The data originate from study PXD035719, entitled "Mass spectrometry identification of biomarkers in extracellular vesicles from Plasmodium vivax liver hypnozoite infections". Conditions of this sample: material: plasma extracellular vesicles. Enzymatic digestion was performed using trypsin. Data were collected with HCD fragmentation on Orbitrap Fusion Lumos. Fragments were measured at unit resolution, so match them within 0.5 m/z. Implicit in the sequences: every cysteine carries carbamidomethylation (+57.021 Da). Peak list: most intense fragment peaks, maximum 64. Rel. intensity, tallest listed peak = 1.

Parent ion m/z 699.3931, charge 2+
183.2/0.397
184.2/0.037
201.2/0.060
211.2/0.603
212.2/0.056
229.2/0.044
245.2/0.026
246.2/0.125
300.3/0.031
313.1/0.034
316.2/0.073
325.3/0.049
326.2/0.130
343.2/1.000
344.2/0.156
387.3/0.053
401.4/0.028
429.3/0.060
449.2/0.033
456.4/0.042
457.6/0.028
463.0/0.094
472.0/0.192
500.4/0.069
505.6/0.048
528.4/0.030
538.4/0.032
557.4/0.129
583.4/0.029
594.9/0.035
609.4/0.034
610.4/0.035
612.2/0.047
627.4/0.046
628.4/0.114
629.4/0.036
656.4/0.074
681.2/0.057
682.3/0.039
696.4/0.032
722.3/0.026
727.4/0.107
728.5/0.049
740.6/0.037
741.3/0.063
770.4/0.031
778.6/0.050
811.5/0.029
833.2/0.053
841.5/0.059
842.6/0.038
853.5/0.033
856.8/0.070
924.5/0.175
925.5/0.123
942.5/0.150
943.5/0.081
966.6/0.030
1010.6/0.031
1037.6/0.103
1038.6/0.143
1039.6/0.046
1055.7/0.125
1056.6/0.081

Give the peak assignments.
246.2 = y2 +LN | 343.2 = y3 +P | 456.4 = y4 +L | 557.4 = y5 +T | 770.4 = y7 +VN | 316.2 = b3 +APF | 387.3 = b4 +A | 500.4 = b5 +L | 628.4 = b6 +Q | 727.4 = b7 +V | 841.5 = b8 +N | 942.5 = b9 +T | 1055.7 = b10 +L | 229.2 = y2-NH3 | 325.3 = y3-H2O | 326.2 = y3-NH3 | 610.4 = b6-H2O | 924.5 = b9-H2O | 1037.6 = b10-H2O | 1038.6 = b10-NH3 | 629.4 = b6 iso1 | 728.5 = b7 iso1 | 842.6 = b8 iso1 | 943.5 = b9 iso1 | 1039.6 = b10-NH3 iso1 | 1056.6 = b10 iso1

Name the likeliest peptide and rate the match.
APFALQVNTLPLN, firm, 99%

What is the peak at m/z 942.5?
m/z 942.5 is assigned as b9, that is, the first 9 residues (APFALQVNT), charge 1+.

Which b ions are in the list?
b3, b4, b5, b6, b7, b8, b9 and b10.